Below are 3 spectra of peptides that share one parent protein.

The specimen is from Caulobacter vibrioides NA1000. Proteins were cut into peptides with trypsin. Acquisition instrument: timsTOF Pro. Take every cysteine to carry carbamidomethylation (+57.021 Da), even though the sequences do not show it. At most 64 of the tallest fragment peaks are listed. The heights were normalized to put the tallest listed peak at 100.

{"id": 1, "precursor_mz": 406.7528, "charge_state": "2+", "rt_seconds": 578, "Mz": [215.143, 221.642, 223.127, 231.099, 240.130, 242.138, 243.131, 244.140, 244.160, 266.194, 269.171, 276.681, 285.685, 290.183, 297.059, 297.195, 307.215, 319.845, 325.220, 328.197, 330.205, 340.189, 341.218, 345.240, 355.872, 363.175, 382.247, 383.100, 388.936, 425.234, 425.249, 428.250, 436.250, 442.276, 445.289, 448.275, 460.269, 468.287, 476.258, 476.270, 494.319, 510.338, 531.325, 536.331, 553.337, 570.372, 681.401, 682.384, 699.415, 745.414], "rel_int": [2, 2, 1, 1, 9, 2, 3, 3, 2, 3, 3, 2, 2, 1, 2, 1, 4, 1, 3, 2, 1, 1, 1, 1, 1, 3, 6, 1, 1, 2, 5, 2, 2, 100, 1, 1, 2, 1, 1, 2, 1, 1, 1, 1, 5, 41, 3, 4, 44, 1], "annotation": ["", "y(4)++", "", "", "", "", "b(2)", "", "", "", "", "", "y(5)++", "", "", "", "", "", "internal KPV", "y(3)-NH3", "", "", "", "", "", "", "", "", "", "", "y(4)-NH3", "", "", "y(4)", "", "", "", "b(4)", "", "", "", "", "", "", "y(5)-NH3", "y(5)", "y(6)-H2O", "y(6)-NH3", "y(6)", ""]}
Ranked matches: {"IEKPVAR": "probable, 95%"}

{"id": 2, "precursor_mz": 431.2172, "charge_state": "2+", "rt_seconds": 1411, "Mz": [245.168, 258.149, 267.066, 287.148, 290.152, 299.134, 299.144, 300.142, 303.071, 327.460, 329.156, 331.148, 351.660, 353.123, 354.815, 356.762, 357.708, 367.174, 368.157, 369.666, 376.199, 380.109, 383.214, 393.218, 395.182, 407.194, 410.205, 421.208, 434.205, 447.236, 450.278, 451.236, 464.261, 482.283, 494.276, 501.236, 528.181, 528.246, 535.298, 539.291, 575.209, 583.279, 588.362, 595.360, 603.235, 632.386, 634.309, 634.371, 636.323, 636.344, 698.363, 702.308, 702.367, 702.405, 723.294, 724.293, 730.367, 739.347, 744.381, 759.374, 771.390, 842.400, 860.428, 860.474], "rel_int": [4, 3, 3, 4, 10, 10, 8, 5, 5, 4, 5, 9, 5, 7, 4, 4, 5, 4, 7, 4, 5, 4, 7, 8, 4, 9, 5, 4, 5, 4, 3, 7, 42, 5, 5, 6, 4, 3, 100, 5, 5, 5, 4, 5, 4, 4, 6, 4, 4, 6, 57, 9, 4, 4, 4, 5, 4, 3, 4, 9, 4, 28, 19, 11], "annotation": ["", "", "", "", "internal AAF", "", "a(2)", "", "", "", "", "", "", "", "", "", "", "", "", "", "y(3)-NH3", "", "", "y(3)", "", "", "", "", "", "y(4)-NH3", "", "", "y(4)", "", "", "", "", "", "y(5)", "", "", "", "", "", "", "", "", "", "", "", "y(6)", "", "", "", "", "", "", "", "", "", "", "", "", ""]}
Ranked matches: {"YYAAFAR": "probable, 95%"}

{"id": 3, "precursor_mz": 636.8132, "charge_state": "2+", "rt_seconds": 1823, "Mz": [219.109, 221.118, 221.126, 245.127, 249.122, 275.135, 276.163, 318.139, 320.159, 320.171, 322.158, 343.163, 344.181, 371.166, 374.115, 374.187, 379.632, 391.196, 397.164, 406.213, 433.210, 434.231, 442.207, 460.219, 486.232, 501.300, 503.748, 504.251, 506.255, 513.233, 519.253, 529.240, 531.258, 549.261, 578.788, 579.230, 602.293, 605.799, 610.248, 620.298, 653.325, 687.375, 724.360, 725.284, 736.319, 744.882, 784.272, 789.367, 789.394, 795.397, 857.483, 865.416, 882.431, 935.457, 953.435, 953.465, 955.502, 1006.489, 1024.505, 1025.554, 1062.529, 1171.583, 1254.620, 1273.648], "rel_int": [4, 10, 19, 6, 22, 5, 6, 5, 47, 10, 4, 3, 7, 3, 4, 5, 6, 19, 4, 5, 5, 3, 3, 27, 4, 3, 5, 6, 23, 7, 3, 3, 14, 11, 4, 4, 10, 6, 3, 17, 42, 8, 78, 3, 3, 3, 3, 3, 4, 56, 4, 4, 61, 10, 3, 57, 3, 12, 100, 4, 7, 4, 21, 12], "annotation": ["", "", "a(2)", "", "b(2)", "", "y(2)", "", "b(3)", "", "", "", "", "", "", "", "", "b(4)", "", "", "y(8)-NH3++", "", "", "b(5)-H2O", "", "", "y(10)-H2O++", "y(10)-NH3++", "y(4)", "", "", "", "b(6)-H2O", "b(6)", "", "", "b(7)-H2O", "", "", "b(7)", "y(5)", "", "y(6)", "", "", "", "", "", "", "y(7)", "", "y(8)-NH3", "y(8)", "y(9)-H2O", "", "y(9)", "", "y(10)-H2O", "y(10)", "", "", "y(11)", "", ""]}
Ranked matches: {"TFAASAAFTETR": "confident, 99%"}

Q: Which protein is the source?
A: Chaperone protein dnaK (CCNA_01543, A0A0H3C6X4).

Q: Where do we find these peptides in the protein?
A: TFAASAAFTETR (96-107), YYAAFAR (272-278), IEKPVAR (350-356).

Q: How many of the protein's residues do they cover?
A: Of the 446 residues in the protein, the peptides cover 26, or 6%.